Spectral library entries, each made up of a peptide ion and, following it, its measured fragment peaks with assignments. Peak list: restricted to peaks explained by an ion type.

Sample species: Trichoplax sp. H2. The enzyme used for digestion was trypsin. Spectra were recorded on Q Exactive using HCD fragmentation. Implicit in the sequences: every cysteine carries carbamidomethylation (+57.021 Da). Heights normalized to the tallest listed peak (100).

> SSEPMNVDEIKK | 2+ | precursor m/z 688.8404
1073.562 / 58 (y9),
976.502 / 14 (y8),
845.465 / 28 (y7),
686.276 / 4 (internal PMNVDE),
632.365 / 22 (y5),
592.801 / 11 (y10-H2O(2+)),
537.286 / 100 (y9(2+)),
528.285 / 4 (y9-H2O(2+)),
517.332 / 6 (y4),
488.761 / 4 (y8(2+)),
388.288 / 3 (y3),
343.142 / 13 (internal PMN),
286.102 / 37 (b3-H2O),
275.207 / 11 (y2),
229.101 / 6 (internal PM),
227.101 / 4 (internal EP),
201.105 / 13 (internal PM-CO),
175.071 / 24 (b2),
157.060 / 37 (b2-H2O),
147.113 / 33 (y1),
147.076 / 12 (a2),
130.086 / 15 (y1-NH3),
129.102 / 36 (y1-H2O),
102.055 / 44 (imm. E)
Probability correct: 99%